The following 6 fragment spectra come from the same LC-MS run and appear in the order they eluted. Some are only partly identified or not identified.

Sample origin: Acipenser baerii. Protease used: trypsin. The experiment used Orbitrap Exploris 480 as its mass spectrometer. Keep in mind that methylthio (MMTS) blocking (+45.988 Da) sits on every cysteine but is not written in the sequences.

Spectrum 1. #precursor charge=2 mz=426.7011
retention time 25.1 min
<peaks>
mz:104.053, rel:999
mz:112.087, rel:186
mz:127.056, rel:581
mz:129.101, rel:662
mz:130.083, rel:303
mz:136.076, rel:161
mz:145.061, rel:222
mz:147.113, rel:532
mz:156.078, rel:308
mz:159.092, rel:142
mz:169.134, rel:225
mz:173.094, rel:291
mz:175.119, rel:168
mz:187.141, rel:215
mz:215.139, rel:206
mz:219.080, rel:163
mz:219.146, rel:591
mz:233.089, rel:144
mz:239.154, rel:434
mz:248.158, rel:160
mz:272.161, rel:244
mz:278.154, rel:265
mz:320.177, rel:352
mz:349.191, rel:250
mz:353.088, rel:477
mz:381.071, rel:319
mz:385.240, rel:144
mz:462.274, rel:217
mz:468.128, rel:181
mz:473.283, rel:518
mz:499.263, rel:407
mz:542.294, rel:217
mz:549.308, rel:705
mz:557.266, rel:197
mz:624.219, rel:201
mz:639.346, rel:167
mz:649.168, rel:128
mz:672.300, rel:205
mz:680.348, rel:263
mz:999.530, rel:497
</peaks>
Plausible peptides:
  GDMSLAMK | 98%
PTMs: none; Chemical formula: C34H61N9O12S2; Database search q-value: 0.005; Residues the ladder does not order: G1-D2
Labelled peaks:
- Imm-M, 104.053
- y5, 549.308
- y1-H2O, 129.101
- y1, 147.113
- y2, 278.154
- y6, 680.348
- y3, 349.191
- SLA internal, 272.161
- a2, 145.061
- y4, 462.274

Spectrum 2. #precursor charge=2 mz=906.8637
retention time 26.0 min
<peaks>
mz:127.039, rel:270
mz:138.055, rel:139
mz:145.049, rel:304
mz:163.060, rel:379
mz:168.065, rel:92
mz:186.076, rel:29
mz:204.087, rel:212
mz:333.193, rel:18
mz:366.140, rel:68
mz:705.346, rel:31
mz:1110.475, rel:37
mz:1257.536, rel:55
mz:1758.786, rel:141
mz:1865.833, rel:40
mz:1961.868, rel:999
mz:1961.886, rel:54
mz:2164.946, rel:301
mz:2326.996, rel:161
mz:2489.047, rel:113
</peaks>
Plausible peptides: not identified

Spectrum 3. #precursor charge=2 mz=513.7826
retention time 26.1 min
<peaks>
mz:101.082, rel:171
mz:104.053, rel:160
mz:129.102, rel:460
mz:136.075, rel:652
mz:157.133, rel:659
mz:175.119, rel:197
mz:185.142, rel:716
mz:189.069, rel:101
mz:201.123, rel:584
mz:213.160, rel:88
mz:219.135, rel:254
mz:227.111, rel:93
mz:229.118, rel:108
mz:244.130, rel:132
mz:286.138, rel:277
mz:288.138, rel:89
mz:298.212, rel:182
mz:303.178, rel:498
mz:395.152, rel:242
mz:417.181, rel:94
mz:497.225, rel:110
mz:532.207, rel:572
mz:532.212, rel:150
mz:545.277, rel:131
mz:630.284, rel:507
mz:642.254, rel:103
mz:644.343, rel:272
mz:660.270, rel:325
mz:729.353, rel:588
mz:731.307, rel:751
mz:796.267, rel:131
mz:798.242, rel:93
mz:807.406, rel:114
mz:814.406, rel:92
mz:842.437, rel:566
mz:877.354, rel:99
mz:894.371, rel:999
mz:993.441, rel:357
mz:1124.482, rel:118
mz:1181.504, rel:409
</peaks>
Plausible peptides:
  AIIVDPDQR | 90%
PTMs: none; Chemical formula: C44H75N13O15; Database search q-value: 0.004; Residues the ladder does not order: A1-I2, D5-D7
Labelled peaks:
- a2, 157.133
- y6, 729.353
- y7, 842.437
- y5, 630.284
- y2, 303.178
- y1, 175.119
- b3, 298.212
Looks chimeric with: KDIGMVYAQHCAR, 3+, precursor 513.24. Ions: b2 244.130, y3 395.152, y4 532.212, b5 545.277, b6 644.343, y5 660.270, y6 731.307, b7 807.406, y7 894.371, y8 993.441, y9 1124.482, y10 1181.504

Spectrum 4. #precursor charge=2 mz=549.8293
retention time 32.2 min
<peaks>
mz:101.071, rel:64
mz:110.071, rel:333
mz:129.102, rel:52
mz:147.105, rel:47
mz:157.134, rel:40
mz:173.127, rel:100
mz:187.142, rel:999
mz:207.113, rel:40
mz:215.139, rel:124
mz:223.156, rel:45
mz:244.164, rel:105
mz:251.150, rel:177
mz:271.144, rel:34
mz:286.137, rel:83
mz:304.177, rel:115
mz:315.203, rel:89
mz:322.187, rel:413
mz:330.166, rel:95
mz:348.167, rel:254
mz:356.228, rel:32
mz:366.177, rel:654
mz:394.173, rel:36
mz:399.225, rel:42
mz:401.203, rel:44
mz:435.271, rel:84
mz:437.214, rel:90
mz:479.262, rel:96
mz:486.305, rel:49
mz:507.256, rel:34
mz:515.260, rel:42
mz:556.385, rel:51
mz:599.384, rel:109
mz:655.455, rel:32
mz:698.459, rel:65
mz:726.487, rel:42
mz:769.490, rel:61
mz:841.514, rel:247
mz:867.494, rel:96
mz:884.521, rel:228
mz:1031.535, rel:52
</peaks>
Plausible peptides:
  ITDAVNKLPK | 60%
  IDTAVNKLPK | 5%
  another sequence or form | 35%
The peaks leave doubt about the order of one residue pair.
Labelled peaks for the first candidate:
- a2, 187.142
- y8, 884.521
- b2, 215.139
- y5, 599.384
- y2, 244.164
- y8-NH3, 867.494
- b3, 330.166
- DAV internal, 286.137
- y6, 698.459
- y7, 769.490
- y1-H2O, 129.102
- b4, 401.203
- NKL internal, 356.228

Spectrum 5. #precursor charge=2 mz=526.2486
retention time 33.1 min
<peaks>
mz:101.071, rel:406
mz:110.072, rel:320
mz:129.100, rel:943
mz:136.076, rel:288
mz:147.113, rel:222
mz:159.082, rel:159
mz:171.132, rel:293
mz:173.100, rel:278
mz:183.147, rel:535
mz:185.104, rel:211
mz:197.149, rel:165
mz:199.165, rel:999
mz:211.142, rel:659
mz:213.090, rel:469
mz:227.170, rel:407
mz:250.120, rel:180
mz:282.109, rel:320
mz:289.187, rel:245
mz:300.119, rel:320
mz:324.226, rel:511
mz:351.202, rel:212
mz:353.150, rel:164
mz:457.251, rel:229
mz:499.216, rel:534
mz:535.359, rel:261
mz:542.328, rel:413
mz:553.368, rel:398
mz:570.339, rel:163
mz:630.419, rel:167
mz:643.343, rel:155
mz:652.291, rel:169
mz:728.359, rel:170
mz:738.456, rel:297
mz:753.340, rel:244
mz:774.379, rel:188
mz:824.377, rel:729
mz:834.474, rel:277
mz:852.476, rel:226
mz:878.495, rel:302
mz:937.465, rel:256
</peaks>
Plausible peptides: unassigned
Part of the spectrum fits: LLATADDFGK, 2+, precursor 525.78. Ions: y1 147.113, y3 351.202, y6 652.291, y7 753.340, y8 824.377, y9 937.465

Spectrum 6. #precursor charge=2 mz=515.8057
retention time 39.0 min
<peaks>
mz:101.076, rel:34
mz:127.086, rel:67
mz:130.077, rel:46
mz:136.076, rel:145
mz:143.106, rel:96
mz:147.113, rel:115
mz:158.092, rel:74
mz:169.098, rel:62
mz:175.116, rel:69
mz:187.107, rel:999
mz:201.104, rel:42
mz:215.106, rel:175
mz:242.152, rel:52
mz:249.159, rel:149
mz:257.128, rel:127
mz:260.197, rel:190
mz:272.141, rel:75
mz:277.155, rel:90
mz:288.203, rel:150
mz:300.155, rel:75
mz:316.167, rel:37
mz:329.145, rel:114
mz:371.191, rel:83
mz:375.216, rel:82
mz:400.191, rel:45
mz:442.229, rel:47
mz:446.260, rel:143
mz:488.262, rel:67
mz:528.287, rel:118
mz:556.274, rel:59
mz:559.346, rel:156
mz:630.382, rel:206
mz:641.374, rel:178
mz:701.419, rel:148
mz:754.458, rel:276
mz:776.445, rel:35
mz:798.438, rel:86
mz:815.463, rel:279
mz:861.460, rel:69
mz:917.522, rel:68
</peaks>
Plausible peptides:
  LYLIQQPR | 95%
PTMs: none; Chemical formula: C48H79N13O12; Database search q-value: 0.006; Residues the ladder does not order: Q5-R8
Labelled peaks:
- y6, 754.458
- y5, 641.374
- a2, 249.159
- Imm-Y, 136.076
- y4, 528.287
- b2, 277.155
- y1-NH3, 158.092
- y7, 917.522